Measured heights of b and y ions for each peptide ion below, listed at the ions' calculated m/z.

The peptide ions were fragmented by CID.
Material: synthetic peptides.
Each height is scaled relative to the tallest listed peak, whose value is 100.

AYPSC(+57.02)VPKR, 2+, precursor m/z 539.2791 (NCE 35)
235.11	3 [b2]
400.27	3 [y3]
422.23	100 [y7++]
499.34	2 [y4]
503.76	1 [y8++]
659.37	2 [y5]
746.40	2 [y6]
843.45	17 [y7]

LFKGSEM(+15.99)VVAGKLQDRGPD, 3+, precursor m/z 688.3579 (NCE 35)
231.10	1 [y2]
261.16	2 [b2]
389.25	2 [b3]
400.70	2 [y7++]
444.22	12 [y4]
446.28	2 [b4]
454.73	2 [b8++]
464.75	2 [y8++]
493.26	5 [y9++]
528.78	6 [y10++]
533.31	1 [b5]
559.25	8 [y5]
578.31	3 [y11++]
632.34	3 [b12++]
662.35	4 [b6]
701.36	4 [y13++]
752.91	2 [b14++]
765.88	4 [y14++]
800.39	17 [y7]
809.39	11 [b7]
810.43	16 [b15++]
837.91	100 [y16++]
888.48	3 [b16++]
901.96	51 [y17++]
908.45	4 [b8]
916.99	1 [b17++]
928.48	2 [y8]
975.49	4 [y18++]
985.51	8 [y9]
1007.52	3 [b9]
1056.54	7 [y10]
1078.56	3 [b10]
1135.58	2 [b11]
1155.61	2 [y11]

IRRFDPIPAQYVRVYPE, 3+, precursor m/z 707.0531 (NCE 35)
213.65	2 [b3++]
245.11	3 [y2]
287.18	2 [b4++]
344.70	100 [b5++]
393.22	2 [b6++]
408.18	1 [y3]
426.29	2 [b3]
449.77	6 [b7++]
533.81	2 [b9++]
597.84	2 [b10++]
611.32	3 [y10++]
663.35	2 [y5]
679.37	3 [b11++]
688.39	6 [b5]
762.41	2 [y6]
806.96	1 [b13++]
898.53	2 [b7]
925.48	6 [y7]
938.02	5 [b15++]
986.55	1 [b16++]
1053.54	2 [y8]
1124.57	1 [y9]
1221.63	10 [y10]
1431.76	39 [y12]

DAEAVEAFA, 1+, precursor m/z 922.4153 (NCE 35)
486.22	3 [b5]
615.26	6 [b6]
686.30	38 [b7]
833.37	100 [b8]

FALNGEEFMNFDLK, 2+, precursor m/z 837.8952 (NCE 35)
260.20	10 [y2]
332.20	9 [b3]
375.22	22 [y3]
446.24	10 [b4]
503.26	4 [b5]
522.29	31 [y4]
615.28	27 [y10++]
632.30	11 [b6]
636.34	65 [y5]
672.30	10 [y11++]
728.84	100 [y12++]
761.35	16 [b7]
767.38	54 [y6]
908.41	12 [b8]
914.44	72 [y7]
1039.46	18 [b9]
1043.49	72 [y8]
1153.50	15 [b10]
1172.53	22 [y9]
1229.55	64 [y10]
1300.57	15 [b11]
1343.59	60 [y11]
1415.59	22 [b12]
1456.68	7 [y12]
1527.71	2 [y13]
1528.68	11 [b13]